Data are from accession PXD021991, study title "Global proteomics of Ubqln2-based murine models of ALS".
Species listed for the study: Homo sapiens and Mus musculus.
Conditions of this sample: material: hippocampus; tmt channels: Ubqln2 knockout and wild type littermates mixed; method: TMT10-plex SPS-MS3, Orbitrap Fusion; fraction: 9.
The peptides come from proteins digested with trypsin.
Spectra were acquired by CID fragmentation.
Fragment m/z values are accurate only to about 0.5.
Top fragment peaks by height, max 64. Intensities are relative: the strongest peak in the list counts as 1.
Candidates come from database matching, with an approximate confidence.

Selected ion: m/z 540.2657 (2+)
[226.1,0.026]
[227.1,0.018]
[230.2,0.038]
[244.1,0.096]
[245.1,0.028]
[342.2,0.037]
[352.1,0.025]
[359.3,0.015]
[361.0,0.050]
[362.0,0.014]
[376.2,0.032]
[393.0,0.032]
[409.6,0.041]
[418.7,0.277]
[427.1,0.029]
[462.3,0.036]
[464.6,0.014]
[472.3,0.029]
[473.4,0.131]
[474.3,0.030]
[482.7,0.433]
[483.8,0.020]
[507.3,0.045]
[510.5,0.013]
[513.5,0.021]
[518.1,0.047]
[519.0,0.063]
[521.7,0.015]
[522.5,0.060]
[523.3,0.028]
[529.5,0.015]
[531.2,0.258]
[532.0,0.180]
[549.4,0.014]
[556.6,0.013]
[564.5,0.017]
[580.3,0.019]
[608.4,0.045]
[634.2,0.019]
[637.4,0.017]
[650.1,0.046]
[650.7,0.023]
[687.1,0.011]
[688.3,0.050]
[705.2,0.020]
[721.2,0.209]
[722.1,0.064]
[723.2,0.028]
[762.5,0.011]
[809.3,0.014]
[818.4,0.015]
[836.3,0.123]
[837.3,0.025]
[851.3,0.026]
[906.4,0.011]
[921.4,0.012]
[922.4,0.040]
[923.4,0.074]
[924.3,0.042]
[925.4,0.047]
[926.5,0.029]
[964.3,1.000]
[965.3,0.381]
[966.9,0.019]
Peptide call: [+229.1629]-MTSTADQP (very high)
Mods: a TMT 6/10/11-plex tag on the N-terminus; Elemental formula: C41[13C]4H75N10[15N]O17S; Theoretical neutral mass: 1078.5168 Da; Precursor mass error: +0.1 ppm; Explained intensity: 45%; Organism: Mus musculus; Precursor neutral mass: 1078.517 Da; Order taken from the database: S3-T4
Marked peaks:
226.1 → y2-H2O
244.1 → y2
342.2 → y3-NH3
361.0 → b1
362.0 → b1 isotope
462.3 → b2
650.1 → b4
721.2 → b5
722.1 → b5 isotope
836.3 → b6
837.3 → b6 isotope
964.3 → b7
965.3 → b7 isotope